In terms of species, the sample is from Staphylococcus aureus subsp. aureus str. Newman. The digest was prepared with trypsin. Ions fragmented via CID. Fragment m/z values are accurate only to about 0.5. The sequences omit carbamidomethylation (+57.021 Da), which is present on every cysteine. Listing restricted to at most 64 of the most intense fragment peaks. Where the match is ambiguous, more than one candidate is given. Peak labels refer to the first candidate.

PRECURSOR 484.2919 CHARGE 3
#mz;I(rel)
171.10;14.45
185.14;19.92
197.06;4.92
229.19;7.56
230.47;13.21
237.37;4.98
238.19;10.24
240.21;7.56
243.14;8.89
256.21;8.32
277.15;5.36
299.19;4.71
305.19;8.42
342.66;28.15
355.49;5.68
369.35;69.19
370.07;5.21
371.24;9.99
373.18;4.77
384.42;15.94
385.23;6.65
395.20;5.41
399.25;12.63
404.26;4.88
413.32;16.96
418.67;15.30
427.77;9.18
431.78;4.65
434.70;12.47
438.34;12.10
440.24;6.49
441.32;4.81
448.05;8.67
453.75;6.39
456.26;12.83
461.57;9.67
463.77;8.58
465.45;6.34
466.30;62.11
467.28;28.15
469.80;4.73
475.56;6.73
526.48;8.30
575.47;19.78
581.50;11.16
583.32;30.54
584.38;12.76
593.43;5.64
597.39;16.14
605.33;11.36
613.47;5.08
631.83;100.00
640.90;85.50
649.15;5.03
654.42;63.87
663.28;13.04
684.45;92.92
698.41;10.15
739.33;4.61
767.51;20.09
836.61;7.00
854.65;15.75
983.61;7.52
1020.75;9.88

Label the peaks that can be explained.
171.10  b(2)
256.21  a(3)
384.42  b(8)++
395.20  b(4)-H2O
399.25  y(7)++
413.32  b(4)
427.77  y(8)++
434.70  b(9)++
463.77  y(9)++
526.48  b(5)
575.47  y(11)-H2O++
583.32  y(5)
597.39  b(6)
605.33  b(12)++
640.90  y(12)++
649.15  b(13)++
654.42  b(7)
684.45  y(6)
767.51  b(8)
836.61  y(8)-H2O
854.65  y(8)
983.61  b(10)

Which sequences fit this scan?
AVLELAGITDILSK[+8.0142] (high)

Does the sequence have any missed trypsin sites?
No.